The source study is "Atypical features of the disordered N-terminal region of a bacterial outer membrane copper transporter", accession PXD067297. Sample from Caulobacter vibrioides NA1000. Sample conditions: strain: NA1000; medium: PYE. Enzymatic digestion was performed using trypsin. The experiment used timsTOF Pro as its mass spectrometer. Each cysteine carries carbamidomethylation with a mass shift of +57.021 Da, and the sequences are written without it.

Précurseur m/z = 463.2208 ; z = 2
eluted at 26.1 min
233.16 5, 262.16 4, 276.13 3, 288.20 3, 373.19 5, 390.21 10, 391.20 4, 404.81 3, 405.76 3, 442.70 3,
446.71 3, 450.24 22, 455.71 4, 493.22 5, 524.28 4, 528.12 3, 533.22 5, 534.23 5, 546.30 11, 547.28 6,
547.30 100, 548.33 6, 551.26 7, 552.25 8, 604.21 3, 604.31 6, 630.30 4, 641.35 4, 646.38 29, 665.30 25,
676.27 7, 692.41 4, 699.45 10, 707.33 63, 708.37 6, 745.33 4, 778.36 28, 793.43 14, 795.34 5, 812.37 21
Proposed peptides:
1. FACPFQR, 98%
Modifications: only the fixed ones
Molecular formula: C42H60N12O10S
Calculated mass: 924.4276 Da
Cleavages seen: 4 of 6
From protein: DNA ligase (ligA, B8H5Y7)
Protein positions: 449-455
Protein's organism: Caulobacter vibrioides
Fragment assignments: internal PFQ 373.19; y3+ 450.24; internal CPFQ 533.22; y4+ 547.30; y5+ 707.33; y6+ 778.36